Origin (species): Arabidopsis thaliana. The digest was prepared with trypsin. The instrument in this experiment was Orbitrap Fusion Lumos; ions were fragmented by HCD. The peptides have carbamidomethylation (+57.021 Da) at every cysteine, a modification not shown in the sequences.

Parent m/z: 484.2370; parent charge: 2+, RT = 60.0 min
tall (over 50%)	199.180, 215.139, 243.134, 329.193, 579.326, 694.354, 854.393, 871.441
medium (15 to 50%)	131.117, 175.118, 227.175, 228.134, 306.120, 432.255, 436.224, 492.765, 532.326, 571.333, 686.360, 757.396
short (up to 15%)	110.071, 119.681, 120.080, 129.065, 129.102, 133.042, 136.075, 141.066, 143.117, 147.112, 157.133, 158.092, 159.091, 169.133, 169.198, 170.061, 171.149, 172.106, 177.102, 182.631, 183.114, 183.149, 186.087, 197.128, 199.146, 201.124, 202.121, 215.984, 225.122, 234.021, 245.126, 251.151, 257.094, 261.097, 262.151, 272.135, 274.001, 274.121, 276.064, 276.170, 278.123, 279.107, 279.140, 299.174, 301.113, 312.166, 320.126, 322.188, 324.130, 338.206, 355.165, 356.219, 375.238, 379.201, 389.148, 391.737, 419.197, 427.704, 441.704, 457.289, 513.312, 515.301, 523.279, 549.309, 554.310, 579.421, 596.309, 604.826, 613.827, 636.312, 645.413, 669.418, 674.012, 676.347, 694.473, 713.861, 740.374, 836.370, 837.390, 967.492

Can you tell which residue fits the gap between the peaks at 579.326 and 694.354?
The match is aspartate (D): gap 115.028, residue mass 115.027.

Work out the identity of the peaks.
175.118 -> y1, 262.151 -> y2, 375.238 -> y3, 432.255 -> y4, 579.326 -> y5, 694.354 -> y6, 854.393 -> y7, 274.121 -> b2, 389.148 -> b3, 158.092 -> y1-NH3, 245.126 -> y2-NH3, 676.347 -> y6-H2O, 836.370 -> y7-H2O, 320.126 -> int. DFG, 120.080 -> imm(F), 133.042 -> imm(C(cam))

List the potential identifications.
#1 ICDFGLSR (confidence 0.98)
Looks chimeric with: LIEILNADNKPGR [z=3] - 227.175 -> b2, 329.193 -> y3, 356.219 -> b3, 457.289 -> y4, 571.333 -> y5, 686.360 -> y6, 757.396 -> y7, 871.441 -> y8